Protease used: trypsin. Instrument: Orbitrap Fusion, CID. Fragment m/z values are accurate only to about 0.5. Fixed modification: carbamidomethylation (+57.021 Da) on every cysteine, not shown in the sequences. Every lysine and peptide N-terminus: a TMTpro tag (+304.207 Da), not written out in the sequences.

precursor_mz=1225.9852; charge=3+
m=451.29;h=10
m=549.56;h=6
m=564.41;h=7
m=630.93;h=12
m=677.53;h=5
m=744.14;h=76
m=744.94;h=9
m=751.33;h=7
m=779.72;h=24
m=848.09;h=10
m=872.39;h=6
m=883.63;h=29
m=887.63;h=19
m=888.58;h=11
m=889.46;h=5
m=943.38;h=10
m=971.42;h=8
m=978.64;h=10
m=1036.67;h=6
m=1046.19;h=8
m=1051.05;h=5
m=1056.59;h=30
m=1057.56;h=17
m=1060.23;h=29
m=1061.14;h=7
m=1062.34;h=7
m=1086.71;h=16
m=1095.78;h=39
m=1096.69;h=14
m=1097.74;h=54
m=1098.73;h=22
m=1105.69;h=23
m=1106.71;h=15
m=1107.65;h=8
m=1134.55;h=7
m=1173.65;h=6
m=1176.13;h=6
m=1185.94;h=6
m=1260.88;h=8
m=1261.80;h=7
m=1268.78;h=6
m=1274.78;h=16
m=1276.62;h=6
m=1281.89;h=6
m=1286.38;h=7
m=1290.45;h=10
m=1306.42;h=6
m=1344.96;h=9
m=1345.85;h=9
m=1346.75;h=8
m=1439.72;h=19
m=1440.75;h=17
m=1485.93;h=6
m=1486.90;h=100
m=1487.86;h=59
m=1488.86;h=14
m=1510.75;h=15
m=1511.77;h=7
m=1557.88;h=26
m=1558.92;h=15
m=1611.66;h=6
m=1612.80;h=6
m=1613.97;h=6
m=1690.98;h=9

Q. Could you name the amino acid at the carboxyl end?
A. The residue is lysine (K).

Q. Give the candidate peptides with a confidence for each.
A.
1. YEQFALYGYATTADGYAPEYPLPLIIK, 99%

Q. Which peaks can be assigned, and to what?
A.
1486.90,y10
744.14,y10(2+)
1487.86,y10+i
1097.74,y7
1095.78,b17(2+)
1056.59,b6
883.63,b13-H2O(2+)
1060.23,b16(2+)
1557.88,y11
779.72,y11(2+)
1098.73,y7+i
887.63,y5
1439.72,b9
1057.56,b6+i
1440.75,b9+i
1086.71,b17-H2O(2+)
1558.92,y11+i
1510.75,b10
630.93,y8(2+)
888.58,y5+i
978.64,b15(2+)
451.29,y1
1290.45,b20(2+)
943.38,b5
1260.88,y8
1511.77,b10+i
564.41,y2
1261.80,y8+i
1611.66,b11
1612.80,b11+i
1276.62,b8
872.39,b4
549.56,y7(2+)
677.53,y3
1051.05,b16-H2O(2+)

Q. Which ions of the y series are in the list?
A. y1, y2, y3, y5, y7, y8, y10 and y11.